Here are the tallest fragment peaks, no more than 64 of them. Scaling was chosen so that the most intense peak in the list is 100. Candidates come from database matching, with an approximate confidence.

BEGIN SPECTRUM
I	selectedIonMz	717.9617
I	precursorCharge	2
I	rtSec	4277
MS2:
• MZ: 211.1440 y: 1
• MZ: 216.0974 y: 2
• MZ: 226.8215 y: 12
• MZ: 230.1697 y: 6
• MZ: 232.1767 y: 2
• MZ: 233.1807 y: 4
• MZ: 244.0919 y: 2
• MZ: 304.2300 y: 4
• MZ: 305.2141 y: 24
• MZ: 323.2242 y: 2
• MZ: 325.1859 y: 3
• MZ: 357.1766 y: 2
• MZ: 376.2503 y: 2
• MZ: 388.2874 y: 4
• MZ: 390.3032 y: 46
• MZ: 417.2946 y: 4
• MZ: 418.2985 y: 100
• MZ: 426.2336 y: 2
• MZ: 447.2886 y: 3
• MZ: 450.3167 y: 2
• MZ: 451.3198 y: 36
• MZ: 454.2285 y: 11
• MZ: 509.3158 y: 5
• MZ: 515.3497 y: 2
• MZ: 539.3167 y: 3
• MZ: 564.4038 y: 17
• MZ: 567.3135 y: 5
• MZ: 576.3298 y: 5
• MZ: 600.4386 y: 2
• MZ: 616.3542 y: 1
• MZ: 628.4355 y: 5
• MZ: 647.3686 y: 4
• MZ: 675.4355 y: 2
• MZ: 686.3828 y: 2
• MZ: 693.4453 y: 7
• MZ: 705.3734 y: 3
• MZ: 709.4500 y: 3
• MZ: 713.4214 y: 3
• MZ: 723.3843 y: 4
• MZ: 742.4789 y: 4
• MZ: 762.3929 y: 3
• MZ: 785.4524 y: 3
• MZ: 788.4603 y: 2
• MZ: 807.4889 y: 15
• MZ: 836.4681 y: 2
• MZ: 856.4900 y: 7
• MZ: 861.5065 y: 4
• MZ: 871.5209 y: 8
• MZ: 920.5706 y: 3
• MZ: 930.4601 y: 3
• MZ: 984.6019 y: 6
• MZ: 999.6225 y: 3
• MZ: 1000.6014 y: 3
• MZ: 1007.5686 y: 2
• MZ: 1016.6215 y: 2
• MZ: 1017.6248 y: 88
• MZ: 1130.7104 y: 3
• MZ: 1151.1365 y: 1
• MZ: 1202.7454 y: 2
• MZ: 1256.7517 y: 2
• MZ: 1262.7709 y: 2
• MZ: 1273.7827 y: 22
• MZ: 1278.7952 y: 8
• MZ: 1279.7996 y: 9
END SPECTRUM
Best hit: [TMTpro]-IPLNEIK[TMTpro] 50%; else [TMTpro]-LPLNELK[TMTpro] 50%
I/L variants: identical fragment masses.
Fragment assignments under the best match: 418.2985 is b1; 1017.6248 is y6; 390.3032 is a1; 451.3198 is y1; 305.2141 is tag ion; 564.4038 is y2; 807.4889 is y4; 454.2285 is int. PLNE; 871.5209 is b5; 693.4453 is y3; 984.6019 is b6; 567.3135 is int. PLNEI; 628.4355 is b3; 509.3158 is y6²⁺; 742.4789 is b4; 709.4500 is precursor-NH3²⁺; 999.6225 is y6-H2O; 325.1859 is int. PLN; 920.5706 is y5; 1000.6014 is y6-NH3; 357.1766 is int. LNE; 675.4355 is y3-H2O; 244.0919 is int. NE; 216.0974 is int. NE-CO; 600.4386 is a3; 515.3497 is b2; 211.1440 is int. PL

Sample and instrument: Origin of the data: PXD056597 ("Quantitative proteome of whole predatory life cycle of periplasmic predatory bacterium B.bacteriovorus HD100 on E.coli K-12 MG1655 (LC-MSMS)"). The sample is from Bdellovibrio bacteriovorus HD100. Experimental condition: strain: HD100 and K-12 MG1655; material: cell pellet; genotype: wild type; medium: Ca/HEPES buffer. Proteolysis: trypsin. Instrument | Orbitrap Fusion Lumos.